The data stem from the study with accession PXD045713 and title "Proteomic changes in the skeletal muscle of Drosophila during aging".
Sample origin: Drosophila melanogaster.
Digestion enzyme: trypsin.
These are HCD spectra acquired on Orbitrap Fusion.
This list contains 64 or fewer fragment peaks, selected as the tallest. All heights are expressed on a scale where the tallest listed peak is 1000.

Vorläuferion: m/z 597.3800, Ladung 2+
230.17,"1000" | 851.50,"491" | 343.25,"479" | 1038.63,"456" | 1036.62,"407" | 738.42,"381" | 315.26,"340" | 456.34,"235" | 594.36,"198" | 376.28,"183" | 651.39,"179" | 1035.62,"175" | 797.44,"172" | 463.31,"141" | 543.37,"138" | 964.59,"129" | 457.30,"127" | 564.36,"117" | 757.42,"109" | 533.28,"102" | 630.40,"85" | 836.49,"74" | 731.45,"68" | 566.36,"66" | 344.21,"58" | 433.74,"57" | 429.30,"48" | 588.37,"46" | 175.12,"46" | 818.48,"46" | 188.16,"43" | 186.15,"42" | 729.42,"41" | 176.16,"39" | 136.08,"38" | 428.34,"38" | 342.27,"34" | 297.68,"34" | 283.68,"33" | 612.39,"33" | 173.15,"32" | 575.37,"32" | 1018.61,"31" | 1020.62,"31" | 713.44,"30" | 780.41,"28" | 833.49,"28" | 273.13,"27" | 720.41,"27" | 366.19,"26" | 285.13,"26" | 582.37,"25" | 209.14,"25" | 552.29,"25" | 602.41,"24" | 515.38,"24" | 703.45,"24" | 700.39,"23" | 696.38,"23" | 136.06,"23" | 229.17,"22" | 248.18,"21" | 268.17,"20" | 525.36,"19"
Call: [+229.1629]-ILSSTSK[+229.1629]
Match probability: 0.50
Other possibilities: [+229.1629]-LLSSTSK[+229.1629] (confidence 0.50)
Neutral mass: 1192.745 Da
Matched peaks, taking the likeliest candidate:
* 230.17 = intact tag
* 315.26 = a1
* 343.25 = b1
* 376.28 = y1
* 428.34 = a2
* 456.34 = b2
* 463.31 = y2
* 515.38 = a3
* 525.36 = b3-H2O
* 543.37 = b3
* 564.36 = y3
* 588.37 = p-H2O^2+
* 602.41 = a4
* 612.39 = b4-H2O
* 630.40 = b4
* 651.39 = y4
* 703.45 = a5
* 713.44 = b5-H2O
* 720.41 = y5-H2O
* 731.45 = b5
* 738.42 = y5
* 818.48 = b6
* 833.49 = y6-H2O
* 851.50 = y6
Probable co-eluting peptide: [+229.1629]-NLHYHVPGIFHAR (3+), giving y1 175.12, b2 457.30, b3 594.36, y6 700.39, b4 757.42, y7 797.44